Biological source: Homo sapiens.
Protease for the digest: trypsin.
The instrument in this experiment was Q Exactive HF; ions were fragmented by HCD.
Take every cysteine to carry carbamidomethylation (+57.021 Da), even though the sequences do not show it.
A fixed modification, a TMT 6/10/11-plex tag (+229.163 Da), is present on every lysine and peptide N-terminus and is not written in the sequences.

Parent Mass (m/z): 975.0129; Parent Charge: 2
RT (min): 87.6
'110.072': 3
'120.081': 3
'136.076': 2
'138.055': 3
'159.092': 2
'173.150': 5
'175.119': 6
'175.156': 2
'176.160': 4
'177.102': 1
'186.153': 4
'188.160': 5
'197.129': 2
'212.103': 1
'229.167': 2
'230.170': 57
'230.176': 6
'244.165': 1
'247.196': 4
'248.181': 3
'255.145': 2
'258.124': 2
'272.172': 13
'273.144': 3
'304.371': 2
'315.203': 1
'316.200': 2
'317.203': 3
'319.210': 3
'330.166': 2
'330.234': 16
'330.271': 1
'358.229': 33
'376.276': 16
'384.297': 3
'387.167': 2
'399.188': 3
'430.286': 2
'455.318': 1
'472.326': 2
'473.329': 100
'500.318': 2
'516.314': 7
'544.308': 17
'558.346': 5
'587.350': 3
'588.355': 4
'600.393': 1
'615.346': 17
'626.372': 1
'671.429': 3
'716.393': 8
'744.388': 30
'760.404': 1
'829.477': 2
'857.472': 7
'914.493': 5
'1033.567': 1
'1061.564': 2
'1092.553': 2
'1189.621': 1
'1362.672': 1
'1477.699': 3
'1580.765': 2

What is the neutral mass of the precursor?
Applying (m/z − 1.00728) × 2 yields 1948.011 Da.

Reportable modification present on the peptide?
No modification to report.

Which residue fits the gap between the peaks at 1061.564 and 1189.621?
Difference 128.057, in line with glutamine (Q) (residue mass 128.059).

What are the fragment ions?
Imm-F 120.081, Imm-W 159.092, cleaved tag 230.170, internal-WA 258.124, a1+ 330.234, b1+ 358.229, y1+ 376.276, internal-WAE 387.167, y2-H2O+ 455.318, y2+ 473.329, a2+ 516.314, b2+ 544.308, a3+ 587.350, y3+ 588.355, b3+ 615.346, a4+ 716.393, b4+ 744.388, y5+ 760.404, a5+ 829.477, b5+ 857.472, b6+ 914.493, a7+ 1033.567, b7+ 1061.564, y8+ 1092.553, b8+ 1189.621

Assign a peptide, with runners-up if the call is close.
1. QWAEIGFQGDDPK: very high

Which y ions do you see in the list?
y1, y2, y3, y5 and y8.